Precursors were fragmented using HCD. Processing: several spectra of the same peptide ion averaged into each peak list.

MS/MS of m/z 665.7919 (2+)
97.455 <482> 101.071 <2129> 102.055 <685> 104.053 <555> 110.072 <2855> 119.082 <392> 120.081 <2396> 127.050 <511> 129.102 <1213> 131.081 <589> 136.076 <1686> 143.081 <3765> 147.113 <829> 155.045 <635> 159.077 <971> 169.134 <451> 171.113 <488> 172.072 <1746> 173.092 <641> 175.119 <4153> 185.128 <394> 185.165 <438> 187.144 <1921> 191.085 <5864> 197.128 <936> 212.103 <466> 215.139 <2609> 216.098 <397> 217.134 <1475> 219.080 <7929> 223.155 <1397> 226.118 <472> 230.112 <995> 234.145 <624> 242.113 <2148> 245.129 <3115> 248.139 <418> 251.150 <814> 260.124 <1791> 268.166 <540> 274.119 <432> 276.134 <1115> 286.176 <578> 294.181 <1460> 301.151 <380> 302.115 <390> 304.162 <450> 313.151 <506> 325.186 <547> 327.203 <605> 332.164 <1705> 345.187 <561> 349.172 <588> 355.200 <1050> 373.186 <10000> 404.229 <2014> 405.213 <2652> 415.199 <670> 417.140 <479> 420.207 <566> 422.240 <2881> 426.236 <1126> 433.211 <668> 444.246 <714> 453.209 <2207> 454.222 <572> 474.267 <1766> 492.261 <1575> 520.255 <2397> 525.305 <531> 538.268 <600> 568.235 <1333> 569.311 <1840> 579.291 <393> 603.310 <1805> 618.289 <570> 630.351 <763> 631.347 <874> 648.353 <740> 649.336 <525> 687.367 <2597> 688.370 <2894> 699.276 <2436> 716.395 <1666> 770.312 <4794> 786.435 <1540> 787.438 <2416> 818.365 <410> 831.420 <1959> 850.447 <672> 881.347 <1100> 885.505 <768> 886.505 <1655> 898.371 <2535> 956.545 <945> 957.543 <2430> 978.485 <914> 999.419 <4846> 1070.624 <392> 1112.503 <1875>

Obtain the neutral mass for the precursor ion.
Applying (m/z − 1.00728) × 2 yields 1329.569 Da.

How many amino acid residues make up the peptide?
It contains 11 residues.

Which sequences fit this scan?
  SMLTQAMDYDR (near certain)

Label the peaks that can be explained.
175.119 -> y1+ | 453.209 -> y3+ | 568.235 -> y4+ | 699.276 -> y5+ | 770.312 -> y6+ | 898.371 -> y7+ | 999.419 -> y8+ | 1112.503 -> y9+ | 219.080 -> b2+ | 332.164 -> b3+ | 433.211 -> b4+ | 881.347 -> y7-NH3+ | 415.199 -> b4-H2O+ | 191.085 -> a2+ | 405.213 -> a4+ | 301.151 -> internal-TQA | 101.071 -> imm(Q) | 104.053 -> imm(M) | 136.076 -> imm(Y)

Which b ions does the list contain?
b2, b3 and b4.